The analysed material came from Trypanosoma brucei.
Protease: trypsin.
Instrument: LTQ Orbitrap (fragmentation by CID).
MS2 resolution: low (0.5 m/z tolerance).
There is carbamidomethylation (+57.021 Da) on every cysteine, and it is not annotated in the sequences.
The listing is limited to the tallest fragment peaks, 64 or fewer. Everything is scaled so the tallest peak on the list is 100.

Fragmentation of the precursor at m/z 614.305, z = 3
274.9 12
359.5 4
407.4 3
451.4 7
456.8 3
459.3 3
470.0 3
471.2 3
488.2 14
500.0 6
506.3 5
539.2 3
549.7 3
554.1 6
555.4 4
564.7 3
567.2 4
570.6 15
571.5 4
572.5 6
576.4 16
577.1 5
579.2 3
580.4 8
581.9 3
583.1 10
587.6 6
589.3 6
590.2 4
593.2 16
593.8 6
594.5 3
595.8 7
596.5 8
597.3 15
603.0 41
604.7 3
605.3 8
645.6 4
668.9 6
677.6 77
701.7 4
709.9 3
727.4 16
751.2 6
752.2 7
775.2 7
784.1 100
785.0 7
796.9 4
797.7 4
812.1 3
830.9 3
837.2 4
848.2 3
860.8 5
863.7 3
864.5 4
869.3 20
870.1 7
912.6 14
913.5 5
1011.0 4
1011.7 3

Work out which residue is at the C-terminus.
K (lysine).

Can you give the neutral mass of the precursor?
Neutral mass: 1839.893 Da; formula: (m/z − 1.00728) × 3.

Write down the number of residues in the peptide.
Number of residues: 15.

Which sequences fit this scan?
#1 NCNVITKVDNEM[+15.9949]FLK - 99%

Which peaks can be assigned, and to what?
912.6,y7
506.3,y8^2
677.6,y11^2
784.1,y13^2
576.4,y14^3
274.9,b2
488.2,b4
913.5,y7 13C

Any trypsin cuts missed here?
1, namely after K7.

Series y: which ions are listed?
y7, y8, y11, y13 and y14.